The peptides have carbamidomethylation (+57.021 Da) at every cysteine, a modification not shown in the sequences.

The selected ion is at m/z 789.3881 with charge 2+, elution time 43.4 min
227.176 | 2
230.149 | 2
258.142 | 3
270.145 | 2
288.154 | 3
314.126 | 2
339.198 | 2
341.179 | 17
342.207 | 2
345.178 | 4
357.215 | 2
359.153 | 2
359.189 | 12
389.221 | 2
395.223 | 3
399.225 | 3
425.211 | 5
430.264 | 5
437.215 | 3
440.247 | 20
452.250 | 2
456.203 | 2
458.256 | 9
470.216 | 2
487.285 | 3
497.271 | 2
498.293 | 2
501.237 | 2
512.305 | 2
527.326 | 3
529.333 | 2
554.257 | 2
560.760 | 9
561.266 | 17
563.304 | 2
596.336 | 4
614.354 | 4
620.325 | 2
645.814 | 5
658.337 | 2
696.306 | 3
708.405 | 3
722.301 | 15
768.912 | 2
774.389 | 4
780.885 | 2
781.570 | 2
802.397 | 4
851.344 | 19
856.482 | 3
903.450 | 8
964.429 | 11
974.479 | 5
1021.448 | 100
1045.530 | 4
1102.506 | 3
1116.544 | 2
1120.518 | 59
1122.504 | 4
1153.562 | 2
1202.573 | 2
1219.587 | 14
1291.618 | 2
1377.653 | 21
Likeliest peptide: SISAVVGIECHYSR
Conf.: confident
Alternatives: none found
Chemical formula: C67H108N20O22S
Calculated mass: 1576.7668 Da
Matched peaks:
- 425.211: y3
- 722.301: y5
- 851.344: y6
- 964.429: y7
- 1021.448: y8
- 1120.518: y9
- 560.760: y9++
- 1219.587: y10
- 645.814: y11++
- 1377.653: y12
- 288.154: b3
- 359.189: b4
- 458.256: b5
- 614.354: b7
- 856.482: b9
- 1153.562: b11
- 1102.506: y9-H2O
- 1202.573: y10-NH3
- 270.145: b3-H2O
- 341.179: b4-H2O
- 440.247: b5-H2O
- 596.336: b7-H2O
- 430.264: a5
- 780.885: prec-NH3++
- 258.142: internal SAV
- 399.225: internal VGIE

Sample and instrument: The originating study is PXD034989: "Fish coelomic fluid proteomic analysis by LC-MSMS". Enzyme: trypsin. Which instrument? timsTOF Pro.